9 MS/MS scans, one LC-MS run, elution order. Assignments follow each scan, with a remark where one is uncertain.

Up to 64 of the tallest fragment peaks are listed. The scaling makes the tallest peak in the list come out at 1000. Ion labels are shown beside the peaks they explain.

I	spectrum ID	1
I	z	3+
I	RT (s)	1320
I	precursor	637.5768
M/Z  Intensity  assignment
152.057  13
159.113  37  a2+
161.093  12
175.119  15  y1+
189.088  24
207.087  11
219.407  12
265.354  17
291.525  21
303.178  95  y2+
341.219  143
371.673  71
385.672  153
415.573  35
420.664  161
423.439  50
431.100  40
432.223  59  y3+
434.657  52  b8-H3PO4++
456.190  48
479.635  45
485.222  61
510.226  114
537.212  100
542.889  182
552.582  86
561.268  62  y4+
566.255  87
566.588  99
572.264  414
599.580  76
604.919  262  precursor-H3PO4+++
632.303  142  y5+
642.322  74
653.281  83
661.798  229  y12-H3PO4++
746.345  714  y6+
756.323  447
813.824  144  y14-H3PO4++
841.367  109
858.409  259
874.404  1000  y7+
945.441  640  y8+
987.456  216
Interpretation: SVS(ph)HGS(ph)NHAQNAEEQR (confidence 0.85) / S(ph)VSHGS(ph)NHAQNAEEQR (confidence 0.15)
These differ only in where the modification sits.
Modified residues: phosphorylation on S3 and phosphorylation on S6; Precursor error: -1.0 ppm; Species: Mus musculus; Observed mass: 1909.709 Da; Stretches of unproven order: S1-H8

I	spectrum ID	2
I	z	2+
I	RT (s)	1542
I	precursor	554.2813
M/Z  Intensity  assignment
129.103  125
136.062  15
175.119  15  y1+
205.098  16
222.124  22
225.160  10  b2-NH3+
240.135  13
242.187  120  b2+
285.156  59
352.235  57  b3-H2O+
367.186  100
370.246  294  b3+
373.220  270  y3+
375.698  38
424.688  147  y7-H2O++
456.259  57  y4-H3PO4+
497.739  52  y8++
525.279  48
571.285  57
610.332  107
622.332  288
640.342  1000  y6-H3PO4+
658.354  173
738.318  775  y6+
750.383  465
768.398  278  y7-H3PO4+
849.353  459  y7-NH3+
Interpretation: LKQPST(ph)PTR (confidence 0.95)
Modified residues: phosphorylation on T6; Precursor error: -0.4 ppm; Species: Mus musculus; Observed mass: 1106.548 Da; Stretches of unproven order: P4-T6, P7-T8

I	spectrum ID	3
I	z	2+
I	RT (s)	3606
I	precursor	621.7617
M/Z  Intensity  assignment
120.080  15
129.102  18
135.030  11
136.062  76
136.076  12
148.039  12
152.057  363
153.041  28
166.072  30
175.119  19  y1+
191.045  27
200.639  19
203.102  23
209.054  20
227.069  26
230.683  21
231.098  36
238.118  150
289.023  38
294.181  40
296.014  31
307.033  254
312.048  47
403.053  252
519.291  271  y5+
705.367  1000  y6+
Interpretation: SDS(ph)PAWSLSGR (confidence 0.65) / S(ph)DSPAWSLSGR (confidence 0.10)
These differ only in where the modification sits.
Observed mass: 1241.509 Da

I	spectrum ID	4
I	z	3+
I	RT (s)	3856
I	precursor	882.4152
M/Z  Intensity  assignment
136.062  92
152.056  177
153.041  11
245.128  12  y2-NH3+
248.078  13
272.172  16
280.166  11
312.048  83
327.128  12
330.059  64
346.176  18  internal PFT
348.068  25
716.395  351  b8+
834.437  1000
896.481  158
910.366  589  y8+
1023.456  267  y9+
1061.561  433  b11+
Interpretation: KGVSASSVPFTPSS(ph)PLLSC(cam)SQEGSR (confidence 0.50) / KGVSASSVPFTPS(ph)SPLLSC(cam)SQEGSR (confidence 0.10)
These differ only in where the modification sits.
Observed mass: 2644.224 Da

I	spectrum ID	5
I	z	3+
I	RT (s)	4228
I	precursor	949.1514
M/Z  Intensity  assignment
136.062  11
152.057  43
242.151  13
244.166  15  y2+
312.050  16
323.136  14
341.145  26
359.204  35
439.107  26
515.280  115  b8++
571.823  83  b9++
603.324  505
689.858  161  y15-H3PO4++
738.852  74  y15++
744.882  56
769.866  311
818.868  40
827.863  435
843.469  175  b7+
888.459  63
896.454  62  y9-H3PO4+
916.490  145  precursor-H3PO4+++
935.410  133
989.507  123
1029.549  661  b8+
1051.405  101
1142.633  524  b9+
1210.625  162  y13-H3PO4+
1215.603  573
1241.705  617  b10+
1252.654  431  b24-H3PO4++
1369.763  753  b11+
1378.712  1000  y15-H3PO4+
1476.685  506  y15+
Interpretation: LIRPEYAWIVQPASGAVSDRPGAS(ph)PK (confidence 0.75) / LIRPEYAWIVQPASGAVS(ph)DRPGASPK (confidence 0.10)
These differ only in where the modification sits.
Species: Mus musculus; Observed mass: 2844.432 Da

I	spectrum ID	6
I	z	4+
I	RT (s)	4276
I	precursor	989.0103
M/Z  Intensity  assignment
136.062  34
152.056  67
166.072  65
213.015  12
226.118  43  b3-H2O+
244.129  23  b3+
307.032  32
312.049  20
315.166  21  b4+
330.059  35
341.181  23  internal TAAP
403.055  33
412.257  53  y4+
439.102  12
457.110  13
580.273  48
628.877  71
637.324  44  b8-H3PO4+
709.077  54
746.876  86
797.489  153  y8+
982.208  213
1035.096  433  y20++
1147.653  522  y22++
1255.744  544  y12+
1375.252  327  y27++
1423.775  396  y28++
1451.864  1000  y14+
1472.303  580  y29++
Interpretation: ATAAPT(ph)AASSTPPPEGATPQPGVHNLPVPTLFGTVKPAPK (confidence 0.35) / ATAAPTAAS(ph)STPPPEGATPQPGVHNLPVPTLFGTVKPAPK (confidence 0.25) / ATAAPTAASST(ph)PPPEGATPQPGVHNLPVPTLFGTVKPAPK (confidence 0.15) / ATAAPTAASS(ph)TPPPEGATPQPGVHNLPVPTLFGTVKPAPK (confidence 0.15)
These differ only in where the modification sits.
Species: Mus musculus; Observed mass: 3952.012 Da

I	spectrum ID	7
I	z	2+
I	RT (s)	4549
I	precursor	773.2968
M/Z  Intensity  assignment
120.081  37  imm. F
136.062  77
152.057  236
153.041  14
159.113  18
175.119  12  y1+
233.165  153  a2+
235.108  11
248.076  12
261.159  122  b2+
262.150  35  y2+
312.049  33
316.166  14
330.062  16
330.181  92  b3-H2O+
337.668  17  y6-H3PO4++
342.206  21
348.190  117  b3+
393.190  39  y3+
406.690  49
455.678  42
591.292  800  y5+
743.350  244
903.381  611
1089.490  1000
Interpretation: LFSVC(cam)S(ph)T(ph)PTMSR (confidence 0.70) / LFS(ph)VC(cam)ST(ph)PTMSR (confidence 0.25)
These differ only in where the modification sits.
Species: Mus musculus; Observed mass: 1544.579 Da

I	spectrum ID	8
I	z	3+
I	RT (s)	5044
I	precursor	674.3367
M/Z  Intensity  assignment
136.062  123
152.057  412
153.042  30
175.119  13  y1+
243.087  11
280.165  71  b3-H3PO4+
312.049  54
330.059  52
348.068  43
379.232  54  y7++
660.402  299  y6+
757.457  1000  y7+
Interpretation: S(ph)PLTILQDDNSPGTLTLR (confidence 0.50) / SPLTILQDDNS(ph)PGTLTLR (confidence 0.10)
These differ only in where the modification sits.
Observed mass: 2019.988 Da

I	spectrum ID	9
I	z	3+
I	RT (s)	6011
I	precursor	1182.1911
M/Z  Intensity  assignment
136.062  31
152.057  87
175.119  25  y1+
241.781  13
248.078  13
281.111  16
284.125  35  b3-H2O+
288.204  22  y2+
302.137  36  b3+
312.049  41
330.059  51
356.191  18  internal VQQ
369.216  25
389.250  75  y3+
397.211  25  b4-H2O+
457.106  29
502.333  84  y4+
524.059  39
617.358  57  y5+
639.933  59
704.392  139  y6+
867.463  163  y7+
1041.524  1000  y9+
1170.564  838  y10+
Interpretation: EATIVQQVNFFEEGET(ph)EDDLESSYSDITIR (confidence 0.75) / EAT(ph)IVQQVNFFEEGETEDDLESSYSDITIR (confidence 0.10)
These differ only in where the modification sits.
Species: Mus musculus; Observed mass: 3543.551 Da

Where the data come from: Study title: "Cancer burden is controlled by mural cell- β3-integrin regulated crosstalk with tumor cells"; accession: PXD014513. The biological source of the sample is Mus musculus. Conditions of this sample: extract: TiO2 phosphopeptide enrichment. Proteolysis: trypsin. MS instrument: Q Exactive Plus.